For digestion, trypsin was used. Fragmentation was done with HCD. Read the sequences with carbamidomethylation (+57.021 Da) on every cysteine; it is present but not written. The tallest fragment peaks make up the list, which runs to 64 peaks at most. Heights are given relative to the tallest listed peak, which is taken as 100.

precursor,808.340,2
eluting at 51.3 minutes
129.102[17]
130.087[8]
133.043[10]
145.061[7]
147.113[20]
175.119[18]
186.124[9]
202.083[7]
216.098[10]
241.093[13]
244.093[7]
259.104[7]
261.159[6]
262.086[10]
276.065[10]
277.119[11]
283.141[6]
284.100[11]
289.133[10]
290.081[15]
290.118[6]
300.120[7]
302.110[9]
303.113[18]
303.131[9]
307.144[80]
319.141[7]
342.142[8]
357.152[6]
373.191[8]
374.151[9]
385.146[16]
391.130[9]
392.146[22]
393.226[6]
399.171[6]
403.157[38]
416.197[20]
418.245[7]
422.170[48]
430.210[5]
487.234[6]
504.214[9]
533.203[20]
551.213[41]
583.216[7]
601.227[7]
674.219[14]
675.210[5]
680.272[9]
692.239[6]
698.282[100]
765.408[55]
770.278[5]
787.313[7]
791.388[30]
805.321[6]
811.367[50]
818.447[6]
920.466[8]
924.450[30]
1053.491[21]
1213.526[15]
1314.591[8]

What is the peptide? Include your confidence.
[+43.0058]-GSNTCELIFEDCK [high]

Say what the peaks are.
129.10,y1-H2O
130.09,y1-NH3
133.04,C(cam) immonium
147.11,y1
202.08,int SN
216.10,int NT
261.16,int IF
262.09,int TC
276.07,int DC
277.12,int FE
284.10,b3-H2O
289.13,y2-H2O
290.08,int CE
290.12,y2-NH3
302.11,b3
303.13,int SNT
307.14,y2
385.15,b4-H2O
391.13,int TCE
392.15,int FED
403.16,b4
422.17,y3
504.21,int TCEL
533.20,y4-H2O
551.21,y4
674.22,b6-H2O
675.21,b6-NH3
680.27,y5-H2O
698.28,y5
805.32,b7
811.37,y6
924.45,y7
1053.49,y8
1213.53,y9